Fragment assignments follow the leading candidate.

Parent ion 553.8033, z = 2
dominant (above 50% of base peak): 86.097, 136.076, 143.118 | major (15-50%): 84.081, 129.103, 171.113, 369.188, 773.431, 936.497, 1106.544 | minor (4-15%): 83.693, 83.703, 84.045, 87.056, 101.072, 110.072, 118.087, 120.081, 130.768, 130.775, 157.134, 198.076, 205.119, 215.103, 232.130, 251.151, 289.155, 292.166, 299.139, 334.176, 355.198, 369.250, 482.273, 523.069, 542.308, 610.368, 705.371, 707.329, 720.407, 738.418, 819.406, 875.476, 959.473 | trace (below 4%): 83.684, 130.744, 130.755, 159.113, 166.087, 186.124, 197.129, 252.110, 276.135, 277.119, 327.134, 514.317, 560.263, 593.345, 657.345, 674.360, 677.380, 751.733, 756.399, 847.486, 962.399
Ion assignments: 84.081: imm. K-17; 86.097: imm. L/I; 87.056: imm. N; 110.072: imm. H; 118.087: y1; 136.076: imm. Y; 143.118: a2; 171.113: b2; 215.103: y2-17; 232.130: y2; 251.151: internal LH; 252.110: internal HN; 292.166: internal YK; 299.139: internal YY-28; 327.134: internal YY; 334.176: b3; 369.188: y3; 482.273: y4; 542.308: internal YKLH; 593.345: y5-17; 610.368: y5; 720.407: b6-18; 738.418: b6; 756.399: y6-17; 773.431: y6; 847.486: a7; 875.476: b7; 936.497: y7
First choice: GLYYKLHNV
Conf.: firm, 99%
Could also be: none in contention
Molecular formula: C53H79N13O13
Theoretical neutral mass: 1105.5920 Da
Precursor mass error: +0.0 ppm
Intensity explained: 68%
Bond coverage: 7 of 8
Protein: Endothelial transcription factor GATA-2 (GATA2, P23769)
Location: 374-382
Observed mass: 1105.592 Da
Order not fixed by the main ion series: G1-L2

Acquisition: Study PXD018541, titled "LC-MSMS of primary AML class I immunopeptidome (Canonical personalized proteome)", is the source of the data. Sample species: Homo sapiens. Recorded for this sample: material: leukemic blasts; clinical group: acute myeloid leukemia; extract: MHC class I peptides. Proteolytic digestion was not part of the sample preparation. For these measurements the instrument was Q Exactive HF.